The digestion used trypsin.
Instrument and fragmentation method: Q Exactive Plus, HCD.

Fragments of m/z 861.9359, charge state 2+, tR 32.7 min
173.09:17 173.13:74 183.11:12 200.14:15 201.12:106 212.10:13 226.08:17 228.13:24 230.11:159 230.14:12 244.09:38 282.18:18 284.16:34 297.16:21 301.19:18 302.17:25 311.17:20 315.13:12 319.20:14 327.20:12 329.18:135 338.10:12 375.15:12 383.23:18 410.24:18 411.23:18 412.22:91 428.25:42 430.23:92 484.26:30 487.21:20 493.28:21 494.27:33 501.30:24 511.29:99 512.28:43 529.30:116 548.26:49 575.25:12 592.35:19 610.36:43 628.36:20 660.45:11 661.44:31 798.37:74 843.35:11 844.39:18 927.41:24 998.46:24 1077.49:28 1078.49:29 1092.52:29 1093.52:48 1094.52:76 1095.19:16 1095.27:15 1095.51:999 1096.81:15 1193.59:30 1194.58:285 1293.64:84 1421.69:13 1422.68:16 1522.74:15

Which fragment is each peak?
484.26 = y4, 798.37 = y7 +GQE, 927.41 = y8 +E, 998.46 = y9 +A, 1095.51 = y10 +P, 548.26 = y10(2+), 1194.58 = y11 +V, 1293.64 = y12 +V, 1421.69 = y13 +Q, 1522.74 = y14 +T, 201.12 = b2 +TV, 302.17 = b3 +T, 430.23 = b4 +Q, 529.30 = b5 +V, 628.36 = b6 +V, 1077.49 = y10-H2O, 1078.49 = y10-NH3, 183.11 = b2-H2O, 284.16 = b3-H2O, 412.22 = b4-H2O, 511.29 = b5-H2O, 610.36 = b6-H2O, 173.13 = a2, 501.30 = a5, 200.14 = int(QV-CO), 212.10 = int(TQ-H2O), 226.08 = int(EN-H2O), 228.13 = int(QV), 230.11 = int(TQ), 244.09 = int(EN), 311.17 = int(VTQ-H2O), 315.13 = int(EGQ), 327.20 = int(QVV), 329.18 = int(VTQ), 428.25 = int(VTQV), 1422.68 = y13 M+1

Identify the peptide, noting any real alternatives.
TVTQVVPAEGQENGQR[+10.0083] 0.99

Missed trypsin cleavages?
Missed sites: 0.

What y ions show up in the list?
y4, y7, y8, y9, y10, y11, y12, y13 and y14.

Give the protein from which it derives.
Apoptotic chromatin condensation inducer in the nucleus (ACIN1, Q9UKV3), residues 920 to 935.

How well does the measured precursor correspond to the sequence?
The theoretical m/z is 861.9359, which gives an error of 0.0 ppm.